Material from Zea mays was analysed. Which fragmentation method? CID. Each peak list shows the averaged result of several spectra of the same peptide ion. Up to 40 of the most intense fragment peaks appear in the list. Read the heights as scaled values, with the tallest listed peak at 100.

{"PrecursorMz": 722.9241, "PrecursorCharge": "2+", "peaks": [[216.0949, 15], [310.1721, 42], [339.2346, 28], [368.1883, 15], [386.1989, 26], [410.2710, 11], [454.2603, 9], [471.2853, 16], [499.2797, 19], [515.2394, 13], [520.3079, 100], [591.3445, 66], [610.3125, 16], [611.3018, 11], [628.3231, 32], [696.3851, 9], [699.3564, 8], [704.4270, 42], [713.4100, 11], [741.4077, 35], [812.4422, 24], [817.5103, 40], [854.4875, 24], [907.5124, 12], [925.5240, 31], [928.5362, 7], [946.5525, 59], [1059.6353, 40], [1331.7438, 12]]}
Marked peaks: 310.1721: y2; 520.3079: y4; 591.3445: y5; 704.4270: y6; 817.5103: y7; 946.5525: y8; 1059.6353: y9; 1331.7438: y12; 386.1989: b4; 499.2797: b5; 628.3231: b6; 741.4077: b7; 854.4875: b8; 925.5240: b9; 928.5362: y8-H2O; 368.1883: b4-H2O; 610.3125: b6-H2O; 611.3018: b6-NH3; 907.5124: b9-H2O; 471.2853: a5; 713.4100: a7; 216.0949: int. SQ; 339.2346: int. PIK; 410.2710: int. APIK
Assignment: LGSQLEILAPIKY - near certain
Mods: none; Elemental formula: C68H113N15O19; Calculated monoisotopic mass: 1443.8337 Da; Matched intensity: 92%; Backbone bonds with an ion: 8 of 12; Order taken from the database: G2-Q4, P10-I11, K12-Y13